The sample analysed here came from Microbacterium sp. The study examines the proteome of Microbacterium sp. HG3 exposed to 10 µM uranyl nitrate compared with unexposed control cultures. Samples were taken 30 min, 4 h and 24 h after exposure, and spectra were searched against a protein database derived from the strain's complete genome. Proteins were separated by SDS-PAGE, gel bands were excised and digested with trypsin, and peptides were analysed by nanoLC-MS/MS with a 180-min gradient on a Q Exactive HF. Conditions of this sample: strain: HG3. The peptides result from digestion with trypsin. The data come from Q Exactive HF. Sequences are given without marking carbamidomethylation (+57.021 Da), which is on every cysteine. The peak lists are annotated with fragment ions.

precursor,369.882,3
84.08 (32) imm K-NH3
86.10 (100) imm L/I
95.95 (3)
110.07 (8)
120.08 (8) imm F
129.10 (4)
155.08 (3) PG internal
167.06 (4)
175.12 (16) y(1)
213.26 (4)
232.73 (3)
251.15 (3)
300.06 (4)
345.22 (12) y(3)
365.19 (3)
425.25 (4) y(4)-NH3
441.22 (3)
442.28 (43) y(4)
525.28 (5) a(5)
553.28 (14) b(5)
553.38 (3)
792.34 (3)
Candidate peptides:
  KYGGFIPGIR | 90%
Chemical formula: C53H82N14O12 | Monoisotopic mass: 1106.6237 Da | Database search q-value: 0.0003 | Precursor neutral mass: 1106.624 Da | Residues the ladder does not order: K1-F5, G8-I9